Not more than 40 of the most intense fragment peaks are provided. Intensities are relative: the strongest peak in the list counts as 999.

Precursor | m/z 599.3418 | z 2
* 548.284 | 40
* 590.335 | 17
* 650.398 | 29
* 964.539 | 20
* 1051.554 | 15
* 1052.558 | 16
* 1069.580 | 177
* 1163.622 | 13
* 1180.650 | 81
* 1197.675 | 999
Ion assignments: 650.398 y5+; 548.284 b4+; 964.539 b7+; 1051.554 b8+; 590.335 precursor-H2O++; 1197.675 precursor+; 1052.558 b8+ 13C
Match: RIYDIFRSK
ID confidence: good, 90%
Modified residues: none
Molecular formula: C55H88N16O14
Precursor error: +2.0 ppm
Explained intensity: 81%
Backbone bonds with an ion: 3 of 8
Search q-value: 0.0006
Protein: AMP deaminase 3 (AMPD3, Q01432)
Protein positions: 475-483
Taxon: Homo sapiens
Measured neutral mass: 1196.669 Da

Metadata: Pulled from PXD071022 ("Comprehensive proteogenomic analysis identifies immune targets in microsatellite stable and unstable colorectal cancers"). The origin of the sample is Homo sapiens. Experimental condition: material: primary tumor tissue (colon); clinical group: gastrointestinal stromal tumor; extract: HLA class I peptides (W6/32 immunoprecipitation). The samples were not digested with a protease. Data were collected on Orbitrap Ascend.